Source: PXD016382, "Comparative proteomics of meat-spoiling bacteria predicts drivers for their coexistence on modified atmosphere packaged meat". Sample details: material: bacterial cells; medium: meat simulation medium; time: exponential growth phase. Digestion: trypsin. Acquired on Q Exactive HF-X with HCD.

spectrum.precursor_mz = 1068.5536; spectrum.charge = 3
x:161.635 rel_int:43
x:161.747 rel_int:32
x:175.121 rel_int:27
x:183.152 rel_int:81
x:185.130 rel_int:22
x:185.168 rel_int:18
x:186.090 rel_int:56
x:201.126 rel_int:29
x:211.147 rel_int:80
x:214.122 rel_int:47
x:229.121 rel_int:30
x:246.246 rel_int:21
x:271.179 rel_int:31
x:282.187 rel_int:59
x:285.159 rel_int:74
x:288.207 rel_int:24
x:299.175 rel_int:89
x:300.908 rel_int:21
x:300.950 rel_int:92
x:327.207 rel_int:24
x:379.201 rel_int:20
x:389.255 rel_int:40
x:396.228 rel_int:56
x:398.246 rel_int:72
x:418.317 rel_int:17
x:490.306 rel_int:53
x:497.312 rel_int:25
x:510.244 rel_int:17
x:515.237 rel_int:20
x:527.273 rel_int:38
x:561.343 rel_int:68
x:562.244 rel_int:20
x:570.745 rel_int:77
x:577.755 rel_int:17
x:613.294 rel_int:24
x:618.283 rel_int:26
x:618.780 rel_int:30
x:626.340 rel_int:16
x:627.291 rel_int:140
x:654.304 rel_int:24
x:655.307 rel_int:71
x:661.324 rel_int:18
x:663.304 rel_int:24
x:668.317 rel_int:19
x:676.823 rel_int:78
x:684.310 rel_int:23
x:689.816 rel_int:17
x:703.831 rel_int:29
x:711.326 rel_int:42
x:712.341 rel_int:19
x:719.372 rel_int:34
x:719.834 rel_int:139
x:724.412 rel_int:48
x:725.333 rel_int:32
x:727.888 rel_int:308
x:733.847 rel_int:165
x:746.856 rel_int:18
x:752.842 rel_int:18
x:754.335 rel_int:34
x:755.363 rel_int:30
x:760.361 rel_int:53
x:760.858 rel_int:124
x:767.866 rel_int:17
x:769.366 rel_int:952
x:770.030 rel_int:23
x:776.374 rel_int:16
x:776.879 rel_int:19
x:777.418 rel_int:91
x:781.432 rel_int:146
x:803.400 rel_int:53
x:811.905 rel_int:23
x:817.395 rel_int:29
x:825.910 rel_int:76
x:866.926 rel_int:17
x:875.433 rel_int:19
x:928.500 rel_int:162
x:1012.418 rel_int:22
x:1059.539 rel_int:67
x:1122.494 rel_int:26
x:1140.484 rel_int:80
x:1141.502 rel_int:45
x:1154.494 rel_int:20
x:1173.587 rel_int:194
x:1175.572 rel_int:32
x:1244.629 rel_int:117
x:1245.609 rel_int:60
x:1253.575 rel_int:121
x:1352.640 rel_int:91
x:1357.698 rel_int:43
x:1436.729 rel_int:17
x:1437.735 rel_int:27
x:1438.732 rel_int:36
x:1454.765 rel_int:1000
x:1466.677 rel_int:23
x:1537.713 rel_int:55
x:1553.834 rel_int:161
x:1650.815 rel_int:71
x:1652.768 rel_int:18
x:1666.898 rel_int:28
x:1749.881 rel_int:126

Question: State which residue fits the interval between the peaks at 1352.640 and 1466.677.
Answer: The residue matching the gap of 114.037 is asparagine (N), residue mass 114.043.

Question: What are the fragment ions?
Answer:
- 175.121: y1
- 288.207: y2
- 389.255: y3
- 490.306: y4
- 561.343: y5
- 724.412: y6
- 781.432: y7
- 928.500: y8
- 1059.539: y9
- 1173.587: y10
- 1244.629: y11
- 1357.698: y12
- 1454.765: y13
- 727.888: y13^2
- 1553.834: y14
- 777.418: y14^2
- 1666.898: y15
- 229.121: b2
- 754.335: b7
- 1012.418: b10
- 1140.484: b11
- 570.745: b11^2
- 1253.575: b12
- 627.291: b12^2
- 1352.640: b13
- 676.823: b13^2
- 1466.677: b14
- 733.847: b14^2
- 1537.713: b15
- 769.366: b15^2
- 1650.815: b16
- 825.910: b16^2
- 1749.881: b17
- 875.433: b17^2
- 271.179: y2-NH3
- 1437.735: y13-NH3
- 719.372: y13-NH3^2
- 618.283: b12-H2O^2
- 618.780: b12-NH3^2
- 668.317: b13-NH3^2
- 725.333: b14-NH3^2
- 760.361: b15-H2O^2
- 760.858: b15-NH3^2
- 817.395: b16-NH3^2
- 866.926: b17-NH3^2
- 201.126: a2
- 183.152: int PL-CO
- 185.130: int AI
- 186.090: int NA
- 211.147: int PL
- 214.122: int VN
- 282.187: int PLA
- 285.159: int VNA
- 299.175: int NAI
- 327.207: int IVN
- 396.228: int PLAN
- 398.246: int IVNA
- 527.273: int PLANM
- 1438.732: y13-NH3 iso1

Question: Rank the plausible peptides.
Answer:
#1 VEGMEAHGNSQIVNAIVPLANMFGYATTLR 99%